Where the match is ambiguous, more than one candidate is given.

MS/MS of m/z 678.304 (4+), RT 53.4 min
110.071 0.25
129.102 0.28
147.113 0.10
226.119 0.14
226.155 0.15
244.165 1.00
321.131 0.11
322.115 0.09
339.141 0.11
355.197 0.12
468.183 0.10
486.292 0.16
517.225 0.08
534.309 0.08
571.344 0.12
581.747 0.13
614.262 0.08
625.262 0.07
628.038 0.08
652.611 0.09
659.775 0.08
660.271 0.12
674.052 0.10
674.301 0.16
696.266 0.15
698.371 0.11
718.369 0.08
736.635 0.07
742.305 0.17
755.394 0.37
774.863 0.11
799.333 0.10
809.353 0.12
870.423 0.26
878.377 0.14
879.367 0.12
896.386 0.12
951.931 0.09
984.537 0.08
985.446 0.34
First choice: SNHENNLSHESSFNKDDGPDLEPK
Assignment confidence: 0.99
Mods: none
Monoisotopic mass: 2709.1903 Da
Matched intensity: 85%
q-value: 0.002
Protein's organism: Saccharomyces cerevisiae
Observed mass: 2709.187 Da
Termini: one end was not made by the enzyme
Order not fixed by the main ion series: S1-N2, S12-N14, P19-D20, L21-E22
Assigned peaks:
imm. H	110.07
y1-H2O	129.10
y1	147.11
y2-H2O	226.16
y2	244.17
b3-H2O	321.13
b3-NH3	322.12
b3	339.14
y3-H2O	355.20
b4	468.18
y4	486.29
b9²⁺	517.23
b10²⁺	581.75
b16³⁺	614.26
b11²⁺	625.26
y22⁴⁺	628.04
b17³⁺	652.61
b12-H2O²⁺	659.78
b12-NH3²⁺	660.27
parent-NH3⁴⁺	674.05
parent-NH3⁴⁺ isotope	674.30
b6	696.27
y6	698.37
y7	755.39
y14²⁺	774.86
b14²⁺	799.33
b7	809.35
y8	870.42
b8-H2O	878.38
b8	896.39
y9	985.45

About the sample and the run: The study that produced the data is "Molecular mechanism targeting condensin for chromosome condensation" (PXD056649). Species of origin: Saccharomyces cerevisiae. Crosslinking mass spectrometry of recombinant budding yeast proteins to map how the shugoshin Sgo1 binds the condensin subunit Ycg1. Full-length Sgo1 with the condensin holo-complex, and an Sgo1 fragment (350-590) with a Ycg1-Brn1 subcomplex, were crosslinked with BS3 or EDC and the crosslinked bands were digested and analysed. The sample: material: recombinant full-length Sgo1 with condensin holo-complex; treatment: BS3 crosslinking; extract: gel band, GluC then trypsin digest. Peptides were generated by digestion with trypsin. MS/MS acquired on Orbitrap Fusion Lumos.